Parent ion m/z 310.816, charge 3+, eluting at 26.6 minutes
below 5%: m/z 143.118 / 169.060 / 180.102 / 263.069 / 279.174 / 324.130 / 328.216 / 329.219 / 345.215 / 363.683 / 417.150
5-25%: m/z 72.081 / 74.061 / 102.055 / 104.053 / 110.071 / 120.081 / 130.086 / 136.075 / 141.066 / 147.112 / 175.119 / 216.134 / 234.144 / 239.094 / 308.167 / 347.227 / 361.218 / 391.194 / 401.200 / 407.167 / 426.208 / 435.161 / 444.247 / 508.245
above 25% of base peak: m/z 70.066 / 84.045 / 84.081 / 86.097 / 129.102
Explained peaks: 74.061 = y1^2; 84.045 = imm. E-18; 84.081 = imm. K-17; 86.097 = imm. L/I; 102.055 = a1; 104.053 = imm. M; 110.071 = imm. H; 129.102 = y1-18; 130.086 = y1-17; 147.112 = y1; 169.060 = b2-18; 216.134 = y2-18; 234.144 = y2; 308.167 = y5^2; 324.130 = int. GEH; 329.219 = y3-18; 347.227 = y3; 363.683 = y6-18^2; 401.200 = y7^2; 435.161 = b4-18
Interpretation: EGEHMLSK
Assignment confidence: 99%
Other contenders: nothing close
Modifications: none; Cleavages seen: 5 of 7; From protein: Synaptojanin-1 (Synj1, Q8CHC4); Residues: 306-313; Organism: Mus musculus; Precursor neutral mass: 929.426 Da; Residues the ladder does not order: G2-E3, H4-M5

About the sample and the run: Source organism: Mus musculus. The peptides come from proteins digested with trypsin. The instrument was Q Exactive Plus, and the fragmentation method was HCD.